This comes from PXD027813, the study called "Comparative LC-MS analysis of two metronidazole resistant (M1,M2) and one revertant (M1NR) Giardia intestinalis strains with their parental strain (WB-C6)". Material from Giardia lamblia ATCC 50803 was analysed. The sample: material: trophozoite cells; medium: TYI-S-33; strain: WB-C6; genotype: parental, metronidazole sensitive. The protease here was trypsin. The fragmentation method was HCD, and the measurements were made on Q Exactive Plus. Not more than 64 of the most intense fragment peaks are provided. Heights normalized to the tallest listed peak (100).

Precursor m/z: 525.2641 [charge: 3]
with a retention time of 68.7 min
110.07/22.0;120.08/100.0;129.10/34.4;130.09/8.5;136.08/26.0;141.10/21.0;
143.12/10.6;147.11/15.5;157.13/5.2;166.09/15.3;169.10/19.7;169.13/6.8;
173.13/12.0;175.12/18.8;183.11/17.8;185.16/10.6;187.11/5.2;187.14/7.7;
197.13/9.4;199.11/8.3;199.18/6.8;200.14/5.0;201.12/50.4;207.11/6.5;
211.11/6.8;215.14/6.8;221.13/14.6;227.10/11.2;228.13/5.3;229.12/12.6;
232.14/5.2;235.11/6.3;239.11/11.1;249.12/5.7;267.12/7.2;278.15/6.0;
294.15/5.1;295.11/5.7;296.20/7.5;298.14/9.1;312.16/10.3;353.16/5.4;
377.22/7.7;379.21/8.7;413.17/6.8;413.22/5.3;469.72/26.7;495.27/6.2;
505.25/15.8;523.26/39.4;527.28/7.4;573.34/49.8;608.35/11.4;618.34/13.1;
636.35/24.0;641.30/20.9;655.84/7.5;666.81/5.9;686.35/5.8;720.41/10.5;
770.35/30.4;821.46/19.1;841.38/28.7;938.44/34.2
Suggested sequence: HTVGGALPAEDFFGR
Confidence in the match: very strong, 99%
Modified residues: none
Monoisotopic mass: 1572.7685 Da
Matched intensity: 57%
Bonds covered: 9 of 14
From protein: Uncharacterized protein (GL50803_004627, A8B3L0)
Organism: Giardia intestinalis
Stretches of unproven order: H1-T2, V3-A6, D11-F12
Fragment matches:
175.12,y1
232.14,y2
379.21,y3
641.30,y5
770.35,y6
841.38,y7
938.44,y8
469.72,y8²⁺
239.11,b2
523.26,b6
636.35,b7
505.25,b6-H2O
618.34,b7-H2O
495.27,a6
608.35,a7
141.10,PA-CO internal
169.10,PA internal
173.13,TV-CO internal
183.11,TV-H2O internal
201.12,TV internal
298.14,PAE internal
413.17,PAED internal
110.07,imm. H
120.08,imm. F